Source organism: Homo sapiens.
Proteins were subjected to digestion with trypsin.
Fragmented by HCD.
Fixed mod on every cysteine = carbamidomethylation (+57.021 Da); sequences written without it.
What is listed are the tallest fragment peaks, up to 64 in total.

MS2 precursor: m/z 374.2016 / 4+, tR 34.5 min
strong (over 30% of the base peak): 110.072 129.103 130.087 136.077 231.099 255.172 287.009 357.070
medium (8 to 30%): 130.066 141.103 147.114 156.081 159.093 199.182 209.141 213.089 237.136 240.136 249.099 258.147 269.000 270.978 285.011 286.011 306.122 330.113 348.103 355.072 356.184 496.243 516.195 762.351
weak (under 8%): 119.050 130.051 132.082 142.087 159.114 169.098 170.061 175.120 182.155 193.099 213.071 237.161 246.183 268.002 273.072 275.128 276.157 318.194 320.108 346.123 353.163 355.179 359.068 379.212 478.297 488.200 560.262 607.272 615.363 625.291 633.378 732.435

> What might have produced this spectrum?
[Acetyl]-VLLQHVHEGYEK
Estimated probability: 99%
Next best: none

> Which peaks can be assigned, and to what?
immonium H 110.07
y1-H2O 129.10
y2-NH3++ 130.07
y1-NH3 130.09
immonium Y 136.08
b1 142.09
y1 147.11
b2-H2O 237.16
b2 255.17
y2-H2O 258.15
y2 276.16
internal LQH 379.21
y4 496.24
y5-H2O 607.27
b5-H2O 615.36
y5 625.29
b5 633.38
y6 762.35